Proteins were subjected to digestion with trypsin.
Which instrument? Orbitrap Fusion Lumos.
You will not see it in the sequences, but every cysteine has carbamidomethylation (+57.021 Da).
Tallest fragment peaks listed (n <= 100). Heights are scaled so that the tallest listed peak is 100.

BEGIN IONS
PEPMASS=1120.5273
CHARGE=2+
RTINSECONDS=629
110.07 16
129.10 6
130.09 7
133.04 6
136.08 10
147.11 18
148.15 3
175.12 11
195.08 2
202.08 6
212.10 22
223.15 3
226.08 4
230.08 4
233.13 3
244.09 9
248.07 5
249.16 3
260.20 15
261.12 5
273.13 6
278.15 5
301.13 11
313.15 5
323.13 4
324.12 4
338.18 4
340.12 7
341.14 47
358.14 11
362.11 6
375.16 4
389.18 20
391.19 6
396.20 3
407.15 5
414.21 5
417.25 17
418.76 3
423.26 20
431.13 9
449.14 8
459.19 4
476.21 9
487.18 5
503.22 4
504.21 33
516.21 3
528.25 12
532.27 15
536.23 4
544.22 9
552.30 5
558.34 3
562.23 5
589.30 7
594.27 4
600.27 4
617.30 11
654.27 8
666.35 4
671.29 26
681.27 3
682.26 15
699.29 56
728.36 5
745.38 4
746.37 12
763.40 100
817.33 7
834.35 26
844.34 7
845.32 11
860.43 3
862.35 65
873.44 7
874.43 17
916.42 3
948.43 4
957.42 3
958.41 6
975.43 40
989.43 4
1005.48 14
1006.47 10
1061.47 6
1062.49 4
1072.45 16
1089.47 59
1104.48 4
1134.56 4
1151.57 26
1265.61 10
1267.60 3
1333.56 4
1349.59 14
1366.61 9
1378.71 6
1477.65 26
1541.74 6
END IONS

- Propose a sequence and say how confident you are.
  NSCSLHYINPYQPNEYLK, almost certain, 99%

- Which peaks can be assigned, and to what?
  imm(H) 110.07
y1-H2O 129.10
y1-NH3 130.09
imm(C(cam)) 133.04
imm(Y) 136.08
y1 147.11
b2 202.08
int. NP 212.10
int. NE-H2O 226.08
int. NE 244.09
int. SC 248.07
y2 260.20
int. PY 261.12
int. HY-CO 273.13
int. HY 301.13
int. PNE-H2O 323.13
int. SLH 338.18
int. PNE 341.14
b3 362.11
int. NPY 375.16
int. PYQ 389.18
int. NEY 407.15
int. LHY 414.21
y3 423.26
b4-H2O 431.13
b4 449.14
int. PNEY 504.21
int. HYIN 528.25
b9-H2O++ 536.23
b5-H2O 544.22
y4 552.30
b5 562.23
int. PYQPN 600.27
int. PNEYL 617.30
y5 666.35
a6 671.29
b6-H2O 681.27
b6-NH3 682.26
b6 699.29
y6-NH3 746.37
y6 763.40
a7 834.35
b7-H2O 844.34
b7-NH3 845.32
b7 862.35
y7-H2O 873.44
y7-NH3 874.43
b8-H2O 957.42
b8-NH3 958.41
b8 975.43
b9-NH3 1072.45
b9 1089.47
y9 1151.57
y10 1265.61
b11 1349.59
b12 1477.65
y12 1541.74